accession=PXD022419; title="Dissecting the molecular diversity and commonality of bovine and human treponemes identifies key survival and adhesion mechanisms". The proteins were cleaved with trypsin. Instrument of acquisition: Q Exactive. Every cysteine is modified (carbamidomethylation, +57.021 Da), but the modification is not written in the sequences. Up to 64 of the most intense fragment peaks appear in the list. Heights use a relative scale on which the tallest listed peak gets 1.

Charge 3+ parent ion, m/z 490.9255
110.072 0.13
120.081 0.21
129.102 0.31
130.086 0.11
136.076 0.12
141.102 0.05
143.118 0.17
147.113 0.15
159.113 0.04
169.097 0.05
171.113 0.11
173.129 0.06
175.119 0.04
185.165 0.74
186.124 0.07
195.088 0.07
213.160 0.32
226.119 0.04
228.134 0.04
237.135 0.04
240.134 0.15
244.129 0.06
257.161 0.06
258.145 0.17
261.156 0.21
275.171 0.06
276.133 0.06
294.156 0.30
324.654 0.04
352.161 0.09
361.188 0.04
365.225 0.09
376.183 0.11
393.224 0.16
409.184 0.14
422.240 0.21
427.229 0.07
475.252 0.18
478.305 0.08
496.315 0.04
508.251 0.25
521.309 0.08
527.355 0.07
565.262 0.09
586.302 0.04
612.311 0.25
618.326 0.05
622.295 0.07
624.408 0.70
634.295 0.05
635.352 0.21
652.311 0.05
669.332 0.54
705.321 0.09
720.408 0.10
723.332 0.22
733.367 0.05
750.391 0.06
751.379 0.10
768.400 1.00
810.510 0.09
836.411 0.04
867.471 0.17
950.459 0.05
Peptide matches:
1. KYASDTGLNVFQK 99%
Modified residues: none
Elemental formula: C66H103N17O21
Share of listed intensity explained: 26%
Cleavages seen: 7 of 12
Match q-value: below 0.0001
From protein: Periplasmic binding protein domain-containing protein (TPHV1_210032, A0A0B7GT29)
Order not fixed by the main ion series: K1-D5, T6-G7
Identified fragments:
mz,ion
120.081,F immonium
129.102,y1-H2O
130.086,y1-NH3
136.076,Y immonium
147.113,y1
257.161,y2-H2O
258.145,y2-NH3
261.156,y4++
275.171,y2
324.654,b6-H2O++
361.188,int(NVF)
422.240,y3
521.309,y4
565.262,b5
618.326,y5-NH3
635.352,y5
705.321,b7-H2O
723.332,b7
836.411,b8
950.459,b9